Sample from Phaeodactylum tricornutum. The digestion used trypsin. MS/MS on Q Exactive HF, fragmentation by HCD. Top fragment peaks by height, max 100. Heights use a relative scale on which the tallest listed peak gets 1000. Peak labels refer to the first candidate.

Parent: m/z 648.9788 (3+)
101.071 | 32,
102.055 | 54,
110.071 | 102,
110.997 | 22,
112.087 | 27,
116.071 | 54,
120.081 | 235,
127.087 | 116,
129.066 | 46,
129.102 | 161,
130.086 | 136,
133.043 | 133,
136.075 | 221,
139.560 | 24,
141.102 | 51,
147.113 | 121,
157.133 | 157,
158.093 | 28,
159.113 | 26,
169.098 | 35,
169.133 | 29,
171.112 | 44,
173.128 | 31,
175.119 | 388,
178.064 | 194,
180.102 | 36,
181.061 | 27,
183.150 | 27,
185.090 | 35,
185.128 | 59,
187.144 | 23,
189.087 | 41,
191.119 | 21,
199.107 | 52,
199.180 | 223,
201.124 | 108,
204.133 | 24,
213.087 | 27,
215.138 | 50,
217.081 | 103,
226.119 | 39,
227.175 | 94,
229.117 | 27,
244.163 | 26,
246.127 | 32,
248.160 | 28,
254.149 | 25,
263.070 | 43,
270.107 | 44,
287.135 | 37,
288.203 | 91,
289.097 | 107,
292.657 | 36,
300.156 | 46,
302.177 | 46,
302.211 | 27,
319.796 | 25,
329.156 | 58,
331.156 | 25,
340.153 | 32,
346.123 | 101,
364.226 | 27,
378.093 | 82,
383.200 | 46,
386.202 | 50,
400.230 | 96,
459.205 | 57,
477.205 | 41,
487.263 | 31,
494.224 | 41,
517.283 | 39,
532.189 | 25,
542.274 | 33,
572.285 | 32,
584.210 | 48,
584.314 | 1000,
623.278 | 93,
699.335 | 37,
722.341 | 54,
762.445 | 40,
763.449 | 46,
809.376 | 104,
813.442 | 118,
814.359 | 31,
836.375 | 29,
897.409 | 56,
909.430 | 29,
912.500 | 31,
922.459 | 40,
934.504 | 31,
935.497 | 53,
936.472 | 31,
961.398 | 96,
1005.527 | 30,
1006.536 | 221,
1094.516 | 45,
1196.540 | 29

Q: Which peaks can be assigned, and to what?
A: [(175.119, "y1"), (400.230, "y3"), (487.263, "y4"), (584.314, "y5"), (292.657, "y5(2+)"), (699.335, "y6"), (814.359, "y7"), (961.398, "y8"), (227.175, "b2"), (572.285, "b5"), (158.093, "y1-NH3"), (383.200, "y3-NH3"), (199.180, "a2"), (300.156, "int. IDA"), (346.123, "int. SEE"), (378.093, "int. M[Oxidation]DD"), (459.205, "int. LSEE"), (101.071, "imm. Q"), (102.055, "imm. E"), (112.087, "imm. R-NH3")]

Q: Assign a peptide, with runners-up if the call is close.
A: ILSEEIDAIM[Oxidation]DDPSPQR 99%

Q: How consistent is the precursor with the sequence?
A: With a calculated m/z of 648.9788, the error comes to 0.0 ppm.

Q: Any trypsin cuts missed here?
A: No site was missed.

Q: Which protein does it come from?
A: Translocator of the inner chloroplast envelope membrane 110k (Tic110, B7GEF3), residues 989 to 1005.

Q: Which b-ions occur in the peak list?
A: b2 and b5.